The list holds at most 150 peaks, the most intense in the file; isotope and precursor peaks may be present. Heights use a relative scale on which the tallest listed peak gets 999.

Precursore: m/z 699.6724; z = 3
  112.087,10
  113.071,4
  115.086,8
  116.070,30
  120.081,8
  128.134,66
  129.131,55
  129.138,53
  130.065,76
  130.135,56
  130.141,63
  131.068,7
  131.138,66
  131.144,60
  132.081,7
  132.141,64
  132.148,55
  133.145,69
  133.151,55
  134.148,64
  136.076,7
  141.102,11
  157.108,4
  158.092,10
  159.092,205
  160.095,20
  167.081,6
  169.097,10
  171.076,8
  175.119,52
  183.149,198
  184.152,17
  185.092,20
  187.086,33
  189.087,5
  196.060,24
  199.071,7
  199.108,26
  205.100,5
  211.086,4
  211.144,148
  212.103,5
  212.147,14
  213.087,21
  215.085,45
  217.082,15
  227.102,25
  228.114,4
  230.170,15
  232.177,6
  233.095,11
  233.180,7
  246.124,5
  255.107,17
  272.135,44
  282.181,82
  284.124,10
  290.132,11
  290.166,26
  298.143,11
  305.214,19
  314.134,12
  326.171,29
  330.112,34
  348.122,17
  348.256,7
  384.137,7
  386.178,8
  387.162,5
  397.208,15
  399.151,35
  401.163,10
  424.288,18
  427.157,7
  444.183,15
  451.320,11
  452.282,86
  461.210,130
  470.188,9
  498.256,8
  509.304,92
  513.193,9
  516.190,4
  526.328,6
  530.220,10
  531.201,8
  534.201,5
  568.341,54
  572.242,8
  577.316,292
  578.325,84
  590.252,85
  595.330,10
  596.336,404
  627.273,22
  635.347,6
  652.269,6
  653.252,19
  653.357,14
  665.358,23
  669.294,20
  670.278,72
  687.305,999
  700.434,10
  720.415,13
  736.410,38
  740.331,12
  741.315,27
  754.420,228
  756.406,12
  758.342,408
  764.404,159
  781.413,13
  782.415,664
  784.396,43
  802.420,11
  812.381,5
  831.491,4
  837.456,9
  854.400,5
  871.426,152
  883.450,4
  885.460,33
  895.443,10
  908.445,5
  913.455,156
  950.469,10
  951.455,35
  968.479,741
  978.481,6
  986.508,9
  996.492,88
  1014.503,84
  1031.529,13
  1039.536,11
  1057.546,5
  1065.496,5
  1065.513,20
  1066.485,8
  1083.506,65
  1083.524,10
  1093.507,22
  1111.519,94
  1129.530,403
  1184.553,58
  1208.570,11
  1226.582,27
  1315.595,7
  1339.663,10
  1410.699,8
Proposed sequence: (tmtpro)-FGSWMTDPLAPEGDNR
Conf.: almost certain, 99%
Molecular formula: C86[13C]7H138N22[15N]2O29S | Mass error: -0.2 ppm | Matched intensity: 87%
Fragment assignments:
112.087  imm R-NH3
120.081  imm F
128.134  tag reporter
129.131  tag reporter
129.138  tag reporter
130.135  tag reporter
130.141  tag reporter
131.138  tag reporter
131.144  tag reporter
132.141  tag reporter
132.148  tag reporter
133.145  tag reporter
133.151  tag reporter
134.148  tag reporter
141.102  internal AP-CO
157.108  y1-H2O
158.092  y1-NH3
159.092  imm W
160.095  imm W isotope
169.097  internal AP
175.119  y1
183.149  internal PL-CO
184.152  internal PL-CO isotope
185.092  internal DP-CO
189.087  internal TD-CO
199.071  internal TD-H2O
199.108  internal PE-CO
205.100  internal MT-CO
211.144  internal PL
212.147  internal PL isotope
213.087  internal DP
215.085  internal MT-H2O
217.082  internal TD
227.102  internal PE
233.095  internal MT
272.135  y2-NH3
282.181  internal PLA
284.124  internal PEG
305.214  tag ion
314.134  internal TDP
326.171  internal DPL
330.112  internal MTD-H2O
348.122  internal MTD
386.178  y3-H2O
387.162  y3-NH3
397.208  internal DPLA
399.151  internal PEGD
424.288  a1
444.183  y4-NH3
452.282  b1
461.210  y4
509.304  b2
513.193  internal PEGDN
534.201  internal WMTD
568.341  a3
572.242  y5-H2O
590.252  y5
596.336  b3
669.294  y6-H2O
670.278  y6-NH3
687.305  y6
740.331  y7-H2O
741.315  y7-NH3
754.420  a4
758.342  y7
764.404  b4-H2O
782.415  b4
854.400  y8-NH3
871.426  y8
885.460  a5
895.443  b5-H2O
913.455  b5
950.469  y9-H2O
951.455  y9-NH3
968.479  y9
986.508  a6
996.492  b6-H2O
1014.503  b6
1065.496  y10-H2O
1066.485  y10-NH3
1083.506  y10
1111.519  b7-H2O
1129.530  b7
1184.553  y11
1208.570  b8-H2O
1226.582  b8
1315.595  y12
1339.663  b9
1410.699  b10

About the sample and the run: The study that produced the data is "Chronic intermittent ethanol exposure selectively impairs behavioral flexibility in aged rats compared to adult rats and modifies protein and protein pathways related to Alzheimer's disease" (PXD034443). The origin of the sample is Rattus norvegicus. Sample conditions: material: hippocampus; time: aged (70 weeks old at start); tmt mix: ethanol gavage and water gavage rats; fraction: 17. Digestion enzyme: trypsin. Instrument of acquisition: Q Exactive HF.